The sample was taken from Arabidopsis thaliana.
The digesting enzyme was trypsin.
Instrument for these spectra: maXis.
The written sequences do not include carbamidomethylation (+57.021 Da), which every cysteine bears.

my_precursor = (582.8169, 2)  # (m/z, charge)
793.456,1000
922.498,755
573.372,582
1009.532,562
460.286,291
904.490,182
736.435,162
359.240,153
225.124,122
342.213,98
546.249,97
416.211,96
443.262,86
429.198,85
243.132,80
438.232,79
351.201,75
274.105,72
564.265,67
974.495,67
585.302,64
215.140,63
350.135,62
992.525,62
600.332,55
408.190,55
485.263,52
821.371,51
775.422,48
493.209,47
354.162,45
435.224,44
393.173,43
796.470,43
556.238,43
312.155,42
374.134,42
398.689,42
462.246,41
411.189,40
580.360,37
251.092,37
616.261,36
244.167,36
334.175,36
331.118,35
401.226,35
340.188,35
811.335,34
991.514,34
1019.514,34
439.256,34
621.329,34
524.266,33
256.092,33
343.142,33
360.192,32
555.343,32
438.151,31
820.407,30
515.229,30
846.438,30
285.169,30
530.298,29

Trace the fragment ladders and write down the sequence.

Precursor m/z 582.8169 at 2+ works out to 1163.619 Da neutral mass.

Beginning at water plus a proton (19.018), read the y ions from the C-terminus:
y? 359.240: +340.222 = an open gap
y? 460.286: +101.046 = T
y? 573.372: +113.086 = L/I
y? 736.435: +163.063 = Y
y? 793.456: +57.021 = G
y? 922.498: +129.042 = E
y? 1009.532: +87.034 = S
The gap from the last y ion to the whole peptide (MH+) is 155.09, which corresponds to L/I with the terminal +42.01

The b series goes from the N-terminus, and its starting value is a proton (1.007):
b2 243.132: +242.125 = perhaps E + L/I, or K + N (order unknown)
b? 429.198: +186.066 = perhaps W, or A + D, or E + G (order unknown)

From these steps alone: [+42.0106]-LSEGYLT{340.222}. Each L may be isoleucine.

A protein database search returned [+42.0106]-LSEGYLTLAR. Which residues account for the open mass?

LAR weighs 340.222, for the gap of 340.222.
Its calculated mass is 1163.619 Da, and the precursor gives 1163.619.

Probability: 85%
Ion assignments: a2 at 215.140, b2-H2O at 225.124, b2 at 243.132, internal SEG-H2O at 256.092, internal SEG at 274.105, internal GYL at 334.175, y3-NH3 at 342.213, internal EGY at 350.135, b3-H2O at 354.162, y3 at 359.240, b4-H2O at 411.189, b4 at 429.198, internal GYLT at 435.224, y4-NH3 at 443.262, y4 at 460.286, y5 at 573.372, y6 at 736.435, y7 at 793.456, y8-H2O at 904.490, y8 at 922.498, y9-H2O at 991.514, y9 at 1009.532